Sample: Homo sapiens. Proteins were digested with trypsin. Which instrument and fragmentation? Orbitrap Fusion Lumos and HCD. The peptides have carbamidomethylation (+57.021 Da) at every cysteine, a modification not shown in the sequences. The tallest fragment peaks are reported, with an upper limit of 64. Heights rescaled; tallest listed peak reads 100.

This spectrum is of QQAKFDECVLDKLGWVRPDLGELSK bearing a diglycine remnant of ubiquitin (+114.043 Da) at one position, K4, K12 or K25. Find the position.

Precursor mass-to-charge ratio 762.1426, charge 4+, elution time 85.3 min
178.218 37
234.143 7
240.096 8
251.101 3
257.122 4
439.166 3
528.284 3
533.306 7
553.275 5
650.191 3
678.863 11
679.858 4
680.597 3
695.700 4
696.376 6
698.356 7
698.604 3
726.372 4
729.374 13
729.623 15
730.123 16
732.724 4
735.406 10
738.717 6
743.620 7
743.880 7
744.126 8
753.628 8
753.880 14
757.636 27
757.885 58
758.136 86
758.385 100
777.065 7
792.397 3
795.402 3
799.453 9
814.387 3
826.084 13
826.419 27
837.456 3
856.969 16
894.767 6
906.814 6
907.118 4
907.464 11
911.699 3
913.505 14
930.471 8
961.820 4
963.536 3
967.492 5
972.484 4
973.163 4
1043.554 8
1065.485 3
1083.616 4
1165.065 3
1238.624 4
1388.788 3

K4 carries the modification: QQAK[GG]FDECVLDKLGWVRPDLGELSK. With the modification on K4 there is a fit to y_21+++ at 826.084, y_15++ at 856.969 and y_16++ at 913.505; with it on K12 there is not. y_21+++ at 826.084, y_15++ at 856.969 and y_16++ at 913.505 will fit K4 but will not fit K25.

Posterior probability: 0.99
Peak identities: 234.143 y_2, 678.863 y_12++, 735.406 y_13++, 799.453 y_14++, 533.306 y_14+++, 856.969 y_15++, 913.505 y_16++, 695.700 y_18+++, 738.717 y_19+++, 777.065 y_20+++, 1238.624 y_21++, 826.084 y_21+++, 906.814 y_22+++, 930.471 y_23+++, 973.163 y_24+++, 730.123 y_24++++, 257.122 b_2, 240.096 b_2-NH3, 553.275 b_4-NH3, 814.387 b_6-H2O, 757.636 precursor-H2O++++, 757.885 precursor-NH3++++, 758.136 precursor-NH3++++ isotope, 758.385 precursor-NH3++++ 2nd isotope, 826.419 y_21+++ isotope